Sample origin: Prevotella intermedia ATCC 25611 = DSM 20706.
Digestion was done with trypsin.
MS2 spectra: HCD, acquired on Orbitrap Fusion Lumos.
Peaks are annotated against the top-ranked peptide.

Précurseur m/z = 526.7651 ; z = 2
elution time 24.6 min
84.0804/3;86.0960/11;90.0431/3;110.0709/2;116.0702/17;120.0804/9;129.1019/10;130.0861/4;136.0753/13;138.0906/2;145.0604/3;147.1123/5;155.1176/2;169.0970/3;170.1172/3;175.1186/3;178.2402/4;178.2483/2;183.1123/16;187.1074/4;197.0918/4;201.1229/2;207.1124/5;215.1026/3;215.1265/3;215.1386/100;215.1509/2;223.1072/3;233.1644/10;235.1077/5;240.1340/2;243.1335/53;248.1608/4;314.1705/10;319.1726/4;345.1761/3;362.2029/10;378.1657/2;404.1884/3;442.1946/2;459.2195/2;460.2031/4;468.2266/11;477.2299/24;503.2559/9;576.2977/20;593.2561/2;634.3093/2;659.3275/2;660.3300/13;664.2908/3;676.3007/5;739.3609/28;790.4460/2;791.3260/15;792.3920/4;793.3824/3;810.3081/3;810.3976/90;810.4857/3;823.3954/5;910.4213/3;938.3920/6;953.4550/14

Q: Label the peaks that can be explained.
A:
147.1123,y1 +K
248.1608,y2 +T
362.2029,y3 +N
739.3609,y6 +YVD
810.3976,y7 +A
953.4550,y8 +E(me)
243.1335,b2 +VE(me)
314.1705,b3 +A
477.2299,b4 +Y
576.2977,b5 +V
129.1019,y1-H2O
130.0861,y1-NH3
345.1761,y3-NH3
460.2031,y4-NH3
792.3920,y7-H2O
468.2266,y8-H2O++
459.2195,b4-H2O
215.1386,a2
187.1074,internal-E(me)A-CO
197.0918,internal-E(me)A-H2O
207.1124,internal-AY-CO
215.1026,internal-E(me)A
235.1077,internal-AY
378.1657,internal-E(me)AY
84.0804,Imm-K-NH3
136.0753,Imm-Y

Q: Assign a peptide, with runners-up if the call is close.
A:
#1 VE(me)AYVDNTK: high, 90%

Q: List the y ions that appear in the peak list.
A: y1, y2, y3, y6, y7 and y8.

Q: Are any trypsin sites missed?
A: None were missed.

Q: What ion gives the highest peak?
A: That peak, m/z 215.1386, is a2: the first 2 residues (VE), charge 1+, minus CO.